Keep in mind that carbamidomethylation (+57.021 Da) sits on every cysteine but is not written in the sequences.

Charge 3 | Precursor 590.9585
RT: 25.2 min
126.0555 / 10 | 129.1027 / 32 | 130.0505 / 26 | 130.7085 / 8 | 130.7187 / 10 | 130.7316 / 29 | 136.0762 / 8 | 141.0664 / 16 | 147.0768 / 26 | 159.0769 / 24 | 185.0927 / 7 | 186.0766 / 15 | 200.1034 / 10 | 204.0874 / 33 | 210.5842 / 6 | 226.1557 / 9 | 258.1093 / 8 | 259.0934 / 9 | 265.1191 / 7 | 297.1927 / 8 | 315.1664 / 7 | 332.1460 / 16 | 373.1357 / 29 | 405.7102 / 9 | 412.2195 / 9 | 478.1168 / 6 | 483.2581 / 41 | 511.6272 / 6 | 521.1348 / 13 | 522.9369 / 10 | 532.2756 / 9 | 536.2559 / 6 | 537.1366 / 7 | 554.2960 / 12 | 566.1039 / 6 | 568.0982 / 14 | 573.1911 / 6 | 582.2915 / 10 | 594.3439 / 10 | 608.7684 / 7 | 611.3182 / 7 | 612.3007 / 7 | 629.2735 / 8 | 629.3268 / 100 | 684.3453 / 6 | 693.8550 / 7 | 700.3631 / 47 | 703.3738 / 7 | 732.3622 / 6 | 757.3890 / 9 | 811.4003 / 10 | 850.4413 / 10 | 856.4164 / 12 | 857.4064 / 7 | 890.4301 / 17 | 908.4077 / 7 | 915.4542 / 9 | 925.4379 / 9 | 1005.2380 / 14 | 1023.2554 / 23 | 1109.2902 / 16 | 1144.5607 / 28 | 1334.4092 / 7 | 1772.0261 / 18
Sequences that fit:
  GEAQKLNDSQAPKADAQ, 90%
Formula: C72H119N23O29
Calculated mass: 1769.8544 Da
Matched intensity: 43%
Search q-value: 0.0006
Source protein: Immunoglobulin G-binding protein A (spa, P38507)
Residues: 80-96
Taxon: Staphylococcus aureus
Neutral mass: 1769.854 Da
Residues whose order the peaks leave open: G1-A3, Q4-D8, S9-Q10, A14-A16
Annotated peaks:
130.05: y1-NH3
147.08: y1
159.08: a2
200.10: y2-H2O
258.11: b3
297.19: internal APK
315.17: y6^2
405.71: y8-H2O^2
412.22: internal PKAD
483.26: internal PKADA
532.28: y5
536.26: b10^2
611.32: y6-H2O
612.30: y6-NH3
629.33: y6
684.35: b13^2
700.36: y7
757.39: y14^2
811.40: y8-NH3
856.42: b8
915.45: y9
925.44: b9-H2O

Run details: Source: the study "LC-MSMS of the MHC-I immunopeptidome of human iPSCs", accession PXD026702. Biological source: Homo sapiens. Recorded for this sample: strain: Fibro-iPSC; material: cells; treatment: untreated; extract: MHC class I immunoprecipitation (W6/32). Measurement was carried out with no protease digestion. For these measurements the instrument was Q Exactive HF.